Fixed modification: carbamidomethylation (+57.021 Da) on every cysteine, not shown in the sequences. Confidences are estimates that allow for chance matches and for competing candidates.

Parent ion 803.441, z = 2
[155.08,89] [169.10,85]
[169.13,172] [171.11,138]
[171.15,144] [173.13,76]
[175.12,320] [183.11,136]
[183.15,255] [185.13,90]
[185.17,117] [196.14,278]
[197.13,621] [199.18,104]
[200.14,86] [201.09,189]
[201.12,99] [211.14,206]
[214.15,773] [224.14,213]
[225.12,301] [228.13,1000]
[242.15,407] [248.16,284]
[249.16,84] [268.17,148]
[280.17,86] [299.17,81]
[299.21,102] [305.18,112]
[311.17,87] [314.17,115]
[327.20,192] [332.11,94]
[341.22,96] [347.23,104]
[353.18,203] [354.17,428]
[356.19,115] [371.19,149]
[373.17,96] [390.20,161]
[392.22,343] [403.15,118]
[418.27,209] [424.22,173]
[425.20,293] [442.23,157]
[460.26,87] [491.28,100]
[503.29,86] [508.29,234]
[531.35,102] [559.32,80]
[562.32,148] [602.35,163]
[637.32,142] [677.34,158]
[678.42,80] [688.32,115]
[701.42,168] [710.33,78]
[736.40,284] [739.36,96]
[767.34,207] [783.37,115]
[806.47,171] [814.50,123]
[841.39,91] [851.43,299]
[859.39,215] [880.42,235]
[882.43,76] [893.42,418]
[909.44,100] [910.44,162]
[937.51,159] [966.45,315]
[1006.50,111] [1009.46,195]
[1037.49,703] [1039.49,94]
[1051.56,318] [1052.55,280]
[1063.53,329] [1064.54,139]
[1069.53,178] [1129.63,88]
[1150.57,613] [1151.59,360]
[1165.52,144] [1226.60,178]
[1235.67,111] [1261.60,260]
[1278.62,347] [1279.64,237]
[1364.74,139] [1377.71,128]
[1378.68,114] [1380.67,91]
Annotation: y(2) = 248.16 | y(3) = 347.23 | y(4) = 418.27 | y(5) = 531.35 | y(6) = 678.42 | y(8) = 806.47 | y(9) = 937.51 | y(10) = 1051.56 | y(12) = 1235.67 | y(13) = 1364.74 | b(2) = 242.15 | b(3) = 371.19 | b(4) = 442.23 | y(9)-18(2+) = 460.26 | b(2)-18 = 224.14 | b(2)-17 = 225.12 | b(3)-18 = 353.18 | b(3)-17 = 354.17 | b(4)-18 = 424.22 | b(4)-17 = 425.20 | b(7)-17 = 783.37 | b(9)-18 = 910.44 | a(2) = 214.15 | int ALN = 299.17 | int IEA = 314.17
Candidates:
- QIEALNMGAFLAVTK (confidence 99%)
Matched intensity: 27%; Protein: Probable cytosol aminopeptidase (pepA, Q1LJJ6); Residues: 240-254; Observed mass: 1604.867 Da; Stretches of unproven order: Q1-I2, G8-A9, T14-K15
Likely interfering peptide: VAEHGSGELESSVDSLIVVLNEK (3+), giving b(2) = 171.11 | y(3) = 390.20 | y(4) = 503.29 | y(5) = 602.35 | y(6) = 701.42 | b(8) = 767.34 | y(7) = 814.50 | b(9) = 880.42 | b(10) = 1009.46

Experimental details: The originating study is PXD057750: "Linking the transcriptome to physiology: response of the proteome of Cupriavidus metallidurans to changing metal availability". The sample was sourced from Cupriavidus metallidurans CH34. Conditions of this sample: medium: Tris-buffered mineral salt medium with sodium gluconate. Protein digestion was performed with trypsin. Instrument: Orbitrap Exploris 480, HCD.